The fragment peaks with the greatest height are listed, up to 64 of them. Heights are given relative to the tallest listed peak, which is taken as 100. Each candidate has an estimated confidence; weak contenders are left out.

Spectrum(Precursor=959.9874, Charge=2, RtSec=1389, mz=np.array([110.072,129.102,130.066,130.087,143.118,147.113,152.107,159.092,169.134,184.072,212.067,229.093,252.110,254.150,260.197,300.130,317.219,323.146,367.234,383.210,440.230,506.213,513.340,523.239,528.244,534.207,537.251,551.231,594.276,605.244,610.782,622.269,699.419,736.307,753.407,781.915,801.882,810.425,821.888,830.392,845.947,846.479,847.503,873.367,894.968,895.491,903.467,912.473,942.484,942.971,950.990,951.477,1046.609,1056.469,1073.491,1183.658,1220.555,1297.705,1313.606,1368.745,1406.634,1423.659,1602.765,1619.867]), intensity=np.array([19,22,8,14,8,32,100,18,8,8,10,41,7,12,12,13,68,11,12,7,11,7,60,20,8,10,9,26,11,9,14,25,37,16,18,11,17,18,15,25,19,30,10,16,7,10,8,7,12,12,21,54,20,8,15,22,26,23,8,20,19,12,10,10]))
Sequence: NNAGGHANHSLFWK(cr)GLK (firm, 99%)
Precursor mass error: +0.2 ppm
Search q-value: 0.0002
Species: Escherichia coli
Precursor neutral mass: 1917.960 Da
Annotated peaks:
- y3, 317.219
- y4, 513.340
- parent-NH3²⁺, 951.477
- b2, 229.093
- y5, 699.419
- y1, 147.113
- b12, 1220.555
- b6, 551.231
- b7, 622.269
- b15²⁺, 830.392
- y10, 1297.705
- y1-H2O, 129.102
- y9, 1183.658
- parent-H2O²⁺, 950.990
- a6, 523.239
- y11, 1368.745
- y8, 1046.609
- y15²⁺, 845.947
- b13, 1406.634
- immonium H, 110.072
- y14²⁺, 810.425
- y12²⁺, 753.407
- immonium W, 159.092
- b14²⁺, 801.882
- b8, 736.307
- b9, 873.367
- b11, 1073.491
- y1-NH3, 130.087
- b12²⁺, 610.782
- b3, 300.130
- y2, 260.197
- internal-K(cr)G, 254.150
- internal-K(cr)GL, 367.234
- y13²⁺, 781.915
- internal-WK(cr)G, 440.230
- internal-HAN, 323.146
- a7, 594.276
- b2-NH3, 212.067
- b6-NH3, 534.207
- b14, 1602.765
- b7-NH3, 605.244
- b11²⁺, 537.251
- b11-H2O²⁺, 528.244
- b11-NH3, 1056.469
- internal-NH, 252.110
- internal-WK(cr), 383.210

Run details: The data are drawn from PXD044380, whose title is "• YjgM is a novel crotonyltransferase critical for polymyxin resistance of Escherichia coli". The sample originates from Escherichia coli. The sample: material: whole-cell protein; genotype: wild type; extract: crotonyl-lysine peptide enrichment. The enzyme used for digestion was trypsin. Note that the data were acquired on Q Exactive with HCD fragmentation.